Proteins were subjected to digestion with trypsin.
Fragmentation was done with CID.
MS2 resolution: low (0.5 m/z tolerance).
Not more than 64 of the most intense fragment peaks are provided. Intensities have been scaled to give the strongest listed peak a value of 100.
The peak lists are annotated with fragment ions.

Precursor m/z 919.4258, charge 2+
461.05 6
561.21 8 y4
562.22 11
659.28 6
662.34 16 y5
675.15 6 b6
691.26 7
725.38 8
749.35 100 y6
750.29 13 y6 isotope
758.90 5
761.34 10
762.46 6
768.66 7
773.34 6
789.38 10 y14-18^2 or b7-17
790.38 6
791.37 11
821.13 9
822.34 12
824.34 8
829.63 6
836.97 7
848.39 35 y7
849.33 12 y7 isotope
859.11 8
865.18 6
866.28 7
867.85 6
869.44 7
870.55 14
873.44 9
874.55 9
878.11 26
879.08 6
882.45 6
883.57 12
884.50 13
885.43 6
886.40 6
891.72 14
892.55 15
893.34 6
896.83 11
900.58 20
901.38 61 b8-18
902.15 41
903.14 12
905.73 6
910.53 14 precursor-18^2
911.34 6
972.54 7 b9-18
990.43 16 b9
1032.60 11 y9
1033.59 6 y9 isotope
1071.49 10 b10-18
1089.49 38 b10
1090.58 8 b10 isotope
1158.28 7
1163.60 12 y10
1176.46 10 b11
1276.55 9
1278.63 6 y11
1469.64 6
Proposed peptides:
- LEESTDMLAVSTEQER, probable, 90%
Order not fixed by the main ion series: L1-T5, L8-A9, E13-R16